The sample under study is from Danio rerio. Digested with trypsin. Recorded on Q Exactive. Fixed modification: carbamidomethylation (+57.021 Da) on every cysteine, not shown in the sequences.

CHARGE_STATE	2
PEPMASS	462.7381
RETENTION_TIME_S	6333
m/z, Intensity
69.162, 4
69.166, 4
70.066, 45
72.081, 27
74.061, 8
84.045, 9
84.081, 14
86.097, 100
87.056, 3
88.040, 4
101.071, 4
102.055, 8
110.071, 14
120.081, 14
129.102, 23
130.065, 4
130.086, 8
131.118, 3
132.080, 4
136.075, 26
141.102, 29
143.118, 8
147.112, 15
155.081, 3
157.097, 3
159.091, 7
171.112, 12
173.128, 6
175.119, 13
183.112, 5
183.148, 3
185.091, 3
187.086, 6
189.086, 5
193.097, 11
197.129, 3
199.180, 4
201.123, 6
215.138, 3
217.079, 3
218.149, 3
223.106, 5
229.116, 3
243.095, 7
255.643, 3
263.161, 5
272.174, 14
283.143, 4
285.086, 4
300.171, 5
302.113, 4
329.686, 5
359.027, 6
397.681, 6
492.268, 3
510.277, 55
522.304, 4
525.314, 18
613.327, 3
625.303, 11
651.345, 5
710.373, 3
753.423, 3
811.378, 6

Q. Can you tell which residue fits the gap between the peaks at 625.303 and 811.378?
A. Gap 186.075: tryptophan (W), residue mass 186.079.

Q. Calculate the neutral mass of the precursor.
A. The m/z less the proton mass (1.00728), all multiplied by 2, is 923.462 Da.

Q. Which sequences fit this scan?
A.
1. LWDPTHR	0.98

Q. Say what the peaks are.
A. imm(P) = 70.066, imm(T) = 74.061, imm(L/I) = 86.097, imm(D) = 88.040, imm(H) = 110.071, imm(W) = 159.091, y1 = 175.119, y4^2+ = 255.643, a2 = 272.174, b2 = 300.171, internal-WD = 302.113, y6-NH3^2+ = 397.681, y4-H2O = 492.268, y4 = 510.277, y5 = 625.303, y6 = 811.378